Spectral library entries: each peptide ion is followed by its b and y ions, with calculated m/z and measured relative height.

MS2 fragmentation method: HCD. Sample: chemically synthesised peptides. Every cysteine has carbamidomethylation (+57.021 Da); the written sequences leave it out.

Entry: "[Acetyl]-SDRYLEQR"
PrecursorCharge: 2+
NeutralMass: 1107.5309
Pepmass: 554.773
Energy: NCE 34
mz_values: [175.119, 303.178, 401.178, 432.220, 432.738, 490.251, 545.304, 564.241, 677.325, 708.367, 806.368, 934.427]
intensity_values: [67, 64, 29, 27, 100, 9, 43, 15, 32, 47, 69, 23]
ion: ["y(1)", "y(2)", "b(3)", "y(3)", "y(6)++", "y(7)++", "y(4)", "b(4)", "b(5)", "y(5)", "b(6)", "b(7)"]

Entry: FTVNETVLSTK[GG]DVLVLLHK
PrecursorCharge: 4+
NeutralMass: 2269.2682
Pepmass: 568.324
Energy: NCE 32
mz_values: [147.113, 249.123, 255.674, 284.172, 305.208, 361.750, 397.256, 427.263, 462.235, 493.968, 510.340, 589.866, 591.277, 609.408, 640.390, 641.702, 683.906, 692.325, 708.407, 722.492, 740.448, 789.983, 791.393, 821.561, 840.506, 905.028, 936.588, 962.049, 1178.726, 1279.773, 1366.805, 1479.889]
intensity_values: [29, 47, 5, 73, 8, 8, 45, 6, 13, 7, 97, 27, 26, 100, 45, 7, 100, 24, 9, 60, 96, 32, 18, 20, 31, 16, 53, 28, 15, 7, 12, 6]
ion: ["y(1)", "b(2)", "y(4)++", "y(2)", "y(5)++", "y(6)++", "y(3)", "y(10)+++", "b(4)", "y(12)+++", "y(4)", "y(9)++", "b(5)", "y(5)", "y(10)++", "y(16)+++", "y(11)++", "b(6)", "y(18)+++", "y(6)", "y(12)++", "y(13)++", "b(7)", "y(7)", "y(14)++", "y(15)++", "y(8)", "y(16)++", "y(9)", "y(10)", "y(11)", "y(12)"]

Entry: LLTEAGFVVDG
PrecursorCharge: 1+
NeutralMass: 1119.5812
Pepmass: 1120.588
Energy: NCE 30
mz_values: [227.175, 290.135, 328.223, 457.266, 528.303, 585.324, 732.393, 831.461]
intensity_values: [68, 38, 60, 51, 47, 100, 89, 74]
ion: ["b(2)", "y(3)", "b(3)", "b(4)", "b(5)", "b(6)", "b(7)", "b(8)"]

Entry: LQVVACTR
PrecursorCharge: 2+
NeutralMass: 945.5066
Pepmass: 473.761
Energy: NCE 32
mz_values: [175.119, 242.150, 276.167, 303.655, 341.218, 436.197, 507.234, 606.303, 705.371, 833.430]
intensity_values: [4, 49, 3, 2, 7, 5, 27, 50, 100, 5]
ion: ["y(1)", "b(2)", "y(2)", "y(5)++", "b(3)", "y(3)", "y(4)", "y(5)", "y(6)", "y(7)"]

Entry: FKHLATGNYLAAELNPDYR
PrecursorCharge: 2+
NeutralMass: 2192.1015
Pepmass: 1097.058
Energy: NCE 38
mz_values: [175.119, 276.171, 338.182, 413.230, 526.314, 550.262, 597.351, 664.305, 777.389, 906.432, 977.469, 1048.506, 1161.590, 1324.653, 1495.718, 1596.765, 1667.802]
intensity_values: [13, 11, 100, 11, 8, 12, 5, 3, 11, 5, 11, 13, 7, 5, 9, 9, 10]
ion: ["y(1)", "b(2)", "y(2)", "b(3)", "b(4)", "y(4)", "b(5)", "y(5)", "y(6)", "y(7)", "y(8)", "y(9)", "y(10)", "y(11)", "y(13)", "y(14)", "y(15)"]

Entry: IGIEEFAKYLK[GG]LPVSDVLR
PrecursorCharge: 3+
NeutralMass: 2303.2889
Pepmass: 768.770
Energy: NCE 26
mz_values: [171.113, 284.197, 387.271, 393.229, 413.239, 449.771, 502.298, 542.282, 570.840, 589.330, 627.382, 688.399, 689.350, 703.888, 708.914, 760.430, 772.962, 785.452, 808.480, 858.490, 882.014, 888.483, 898.536, 946.536, 1011.057, 1051.546, 1067.599, 1096.110, 1140.674, 1164.630, 1406.768, 1519.852]
intensity_values: [3, 4, 2, 22, 6, 4, 1, 4, 4, 8, 2, 4, 2, 20, 2, 44, 3, 100, 6, 2, 8, 2, 17, 9, 13, 4, 2, 5, 3, 11, 3, 5]
ion: ["b(2)", "b(3)", "y(3)", "y(7)++", "b(4)", "y(8)++", "y(4)", "b(5)", "y(9)++", "y(5)", "y(10)++", "y(6)", "b(6)", "b(11)++", "y(11)++", "b(12)++", "y(12)++", "y(7)", "y(13)++", "b(14)++", "y(14)++", "b(8)", "y(8)", "y(15)++", "y(16)++", "b(9)", "y(17)++", "y(18)++", "y(9)", "b(10)", "b(11)", "b(12)"]

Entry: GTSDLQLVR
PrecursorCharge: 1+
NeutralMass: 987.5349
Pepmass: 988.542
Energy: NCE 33
mz_values: [159.076, 175.119, 274.187, 361.135, 387.271, 474.219, 515.330, 602.278, 628.414, 715.362, 743.441, 814.430, 830.473]
intensity_values: [2, 38, 4, 6, 5, 13, 3, 11, 100, 10, 4, 4, 2]
ion: ["b(2)", "y(1)", "y(2)", "b(4)", "y(3)", "b(5)", "y(4)", "b(6)", "y(5)", "b(7)", "y(6)", "b(8)", "y(7)"]

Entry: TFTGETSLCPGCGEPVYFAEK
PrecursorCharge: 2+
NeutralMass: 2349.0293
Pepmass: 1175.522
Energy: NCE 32
mz_values: [147.113, 249.123, 276.155, 347.193, 350.171, 407.193, 494.261, 536.235, 637.283, 657.324, 677.311, 724.315, 756.393, 757.326, 837.399, 853.445, 982.488, 997.430, 1039.510, 1199.540, 1256.562, 1353.614, 1497.599, 1513.645, 1626.729, 1713.761, 1814.809]
intensity_values: [8, 18, 9, 20, 7, 5, 26, 11, 5, 34, 4, 4, 2, 7, 4, 77, 3, 2, 13, 6, 11, 100, 3, 25, 7, 6, 3]
ion: ["y(1)", "b(2)", "y(2)", "y(3)", "b(3)", "b(4)", "y(4)", "b(5)", "b(6)", "y(5)", "y(12)++", "b(7)", "y(6)", "y(13)++", "b(8)", "y(7)", "y(8)", "b(9)", "y(9)", "y(10)", "y(11)", "y(12)", "b(14)", "y(13)", "y(14)", "y(15)", "y(16)"]

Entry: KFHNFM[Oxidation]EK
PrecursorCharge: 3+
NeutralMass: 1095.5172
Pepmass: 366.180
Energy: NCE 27
mz_values: [147.113, 207.118, 264.140, 276.155, 285.633, 337.674, 411.184, 413.230, 423.191, 475.713, 484.718, 527.273, 570.259, 684.302, 821.361]
intensity_values: [49, 23, 10, 23, 15, 5, 71, 30, 59, 11, 100, 5, 44, 56, 4]
ion: ["y(1)", "b(3)++", "b(4)++", "y(2)", "y(4)++", "b(5)++", "y(6)++", "b(3)", "y(3)", "b(7)++", "y(7)++", "b(4)", "y(4)", "y(5)", "y(6)"]

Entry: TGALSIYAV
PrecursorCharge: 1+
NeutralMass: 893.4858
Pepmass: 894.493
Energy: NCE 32
mz_values: [159.076, 189.123, 230.114, 343.198, 352.187, 430.230, 543.314, 706.377, 777.414]
intensity_values: [15, 7, 100, 41, 13, 54, 15, 7, 4]
ion: ["b(2)", "y(2)", "b(3)", "b(4)", "y(3)", "b(5)", "b(6)", "b(7)", "b(8)"]

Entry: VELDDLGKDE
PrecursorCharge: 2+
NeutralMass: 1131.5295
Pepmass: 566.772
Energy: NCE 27
mz_values: [148.060, 229.118, 263.087, 342.202, 391.182, 448.204, 452.717, 457.229, 517.238, 561.288, 572.256, 676.315, 791.342, 870.457, 904.426, 985.484, 1033.468]
intensity_values: [4, 90, 7, 9, 5, 24, 9, 7, 2, 16, 5, 20, 38, 3, 100, 4, 22]
ion: ["y(1)", "b(2)", "y(2)", "b(3)", "y(3)", "y(4)", "y(8)++", "b(4)", "y(9)++", "y(5)", "b(5)", "y(6)", "y(7)", "b(8)", "y(8)", "b(9)", "y(9)"]

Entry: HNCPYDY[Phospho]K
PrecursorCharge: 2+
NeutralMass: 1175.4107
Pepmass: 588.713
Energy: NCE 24
mz_values: [147.113, 252.109, 336.632, 390.142, 412.140, 463.162, 505.169, 520.183, 668.233, 672.256, 765.286, 787.283, 925.316, 1030.312, 1039.359]
intensity_values: [9, 51, 2, 100, 19, 2, 8, 13, 6, 7, 42, 82, 41, 12, 46]
ion: ["y(1)", "b(2)", "b(5)++", "y(2)", "b(3)", "y(6)++", "y(3)", "y(7)++", "y(4)", "b(5)", "y(5)", "b(6)", "y(6)", "b(7)", "y(7)"]

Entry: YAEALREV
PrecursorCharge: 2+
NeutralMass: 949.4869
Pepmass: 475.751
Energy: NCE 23
mz_values: [118.086, 235.108, 247.129, 358.701, 364.150, 394.219, 403.230, 417.211, 435.187, 516.314, 548.271, 587.351, 704.373, 716.394, 787.431, 833.415]
intensity_values: [6, 53, 2, 1, 13, 2, 9, 4, 5, 17, 1, 34, 3, 100, 37, 3]
ion: ["y(1)", "b(2)", "y(2)", "y(6)++", "b(3)", "y(7)++", "y(3)", "b(7)++", "b(4)", "y(4)", "b(5)", "y(5)", "b(6)", "y(6)", "y(7)", "b(7)"]